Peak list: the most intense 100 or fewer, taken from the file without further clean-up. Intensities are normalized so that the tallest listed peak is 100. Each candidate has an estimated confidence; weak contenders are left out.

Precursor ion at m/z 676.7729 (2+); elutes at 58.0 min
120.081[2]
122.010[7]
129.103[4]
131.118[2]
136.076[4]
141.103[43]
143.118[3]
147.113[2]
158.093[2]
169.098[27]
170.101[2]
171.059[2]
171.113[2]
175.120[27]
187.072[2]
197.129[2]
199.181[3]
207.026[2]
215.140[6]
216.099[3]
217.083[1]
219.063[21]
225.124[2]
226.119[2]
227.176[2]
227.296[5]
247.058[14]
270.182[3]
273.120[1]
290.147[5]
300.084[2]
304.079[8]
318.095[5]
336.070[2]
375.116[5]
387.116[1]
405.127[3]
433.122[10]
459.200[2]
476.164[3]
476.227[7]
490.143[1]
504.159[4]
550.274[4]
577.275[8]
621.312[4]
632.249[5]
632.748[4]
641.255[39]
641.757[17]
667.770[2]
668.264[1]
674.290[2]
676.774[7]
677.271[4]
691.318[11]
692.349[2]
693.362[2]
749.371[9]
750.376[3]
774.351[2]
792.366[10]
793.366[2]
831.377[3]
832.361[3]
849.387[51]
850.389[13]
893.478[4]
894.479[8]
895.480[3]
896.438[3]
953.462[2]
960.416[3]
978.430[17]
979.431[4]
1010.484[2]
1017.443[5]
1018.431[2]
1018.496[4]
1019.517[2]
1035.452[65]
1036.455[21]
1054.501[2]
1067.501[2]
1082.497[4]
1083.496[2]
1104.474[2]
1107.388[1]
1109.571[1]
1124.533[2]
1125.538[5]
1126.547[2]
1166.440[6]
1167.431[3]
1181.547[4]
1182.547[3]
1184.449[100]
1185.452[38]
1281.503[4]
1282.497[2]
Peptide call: APC[+45.9877]GEGTNTWDR
Confidence in the match: near certain
PTMs: methylthio (MMTS) blocking on C3
Molecular formula: C54H81N17O20S2
Theoretical neutral mass: 1351.5285 Da
Mass error: +2.0 ppm
Bond coverage: 11 of 11
Observed mass: 1351.531 Da
Residues the ladder does not order: none
Assigned peaks:
y1	175.120
y2	290.147
y3	476.227
y4	577.275
y5	691.318
y6	792.366
y7	849.387
y8	978.430
y9	1035.452
y10	1184.449
y11	1281.503
y11++	641.255
b2	169.098
b3	318.095
b4	375.116
b5	504.159
y1-NH3	158.093
y2-NH3	273.120
y3-NH3	459.200
y5-NH3	674.290
y6-H2O	774.351
y7-H2O	831.377
y7-NH3	832.361
y8-H2O	960.416
y9-H2O	1017.443
y9-NH3	1018.431
y10-H2O	1166.440
y11-H2O++	632.249
b3-H2O	300.084
a2	141.103
a5	476.164
precursor-H2O++	667.770
precursor++	676.774
int(GE)	187.072
int(C[+45.9877]G)	207.026
int(TN)	216.099
int(PC[+45.9877]-CO)	219.063
int(PC[+45.9877])	247.058
int(PC[+45.9877]G)	304.079
int(C[+45.9877]GE)	336.070
int(PC[+45.9877]GE)	433.122
int(PC[+45.9877]GEG)	490.143
b2 iso1	170.101
y11-H2O++ iso1	632.748
y11++ iso1	641.757
precursor++ iso1	677.271
y6 iso1	793.366
y7 iso1	850.389
y8 iso1	979.431
y9 iso1	1036.455
y10 iso1	1185.452
y11 iso1	1282.497

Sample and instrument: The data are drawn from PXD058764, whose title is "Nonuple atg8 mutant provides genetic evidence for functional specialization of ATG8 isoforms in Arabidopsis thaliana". Taxonomy: Arabidopsis thaliana. Experimental condition: strain: Col-0; material: seedlings, 7-day-old; extract: streptavidin pull-down of biotinylated proteins, on-bead trypsin digest. The protein sample was treated with trypsin for digestion. Fragmentation by HCD; spectra measured on Orbitrap Exploris 480.